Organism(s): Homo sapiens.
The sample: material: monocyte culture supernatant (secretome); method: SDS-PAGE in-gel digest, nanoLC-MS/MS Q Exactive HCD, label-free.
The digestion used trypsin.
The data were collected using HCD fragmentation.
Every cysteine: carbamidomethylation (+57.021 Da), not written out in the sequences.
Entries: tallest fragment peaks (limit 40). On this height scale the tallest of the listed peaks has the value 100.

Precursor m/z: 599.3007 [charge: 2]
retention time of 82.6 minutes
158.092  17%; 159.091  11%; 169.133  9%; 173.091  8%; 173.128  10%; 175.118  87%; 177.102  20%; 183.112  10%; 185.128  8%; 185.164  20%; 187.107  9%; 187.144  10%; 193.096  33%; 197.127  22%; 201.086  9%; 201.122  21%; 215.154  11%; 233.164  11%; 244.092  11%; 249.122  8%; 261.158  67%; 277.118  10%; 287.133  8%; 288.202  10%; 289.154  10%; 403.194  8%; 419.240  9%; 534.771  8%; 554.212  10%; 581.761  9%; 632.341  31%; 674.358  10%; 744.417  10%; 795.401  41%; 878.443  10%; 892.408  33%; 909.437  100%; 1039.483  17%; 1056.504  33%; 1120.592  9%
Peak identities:
| m/z | ion |
|---|---|
| 175.118 | y1 +R |
| 632.341 | y5 |
| 795.401 | y6 +Y |
| 909.437 | y7 +N |
| 1056.504 | y8 +F |
| 289.154 | b2 +(+42.01)-VF |
| 403.194 | b3 +N |
| 158.092 | y1-NH3 |
| 287.133 | y2-NH3 |
| 892.408 | y7-NH3 |
| 1039.483 | y8-NH3 |
| 261.158 | a2 |
Best candidate: (+42.01)-VFNYNTLER (confidence 0.99)
Modifications: acetylation on the N-terminus
Formula: C54H80N14O17
Monoisotopic mass: 1196.5826 Da
Explained intensity: 57%
Protein match: Coatomer subunit beta' (COPB2, P35606)
Observed mass: 1196.587 Da
Order not fixed by the main ion series: N5-E8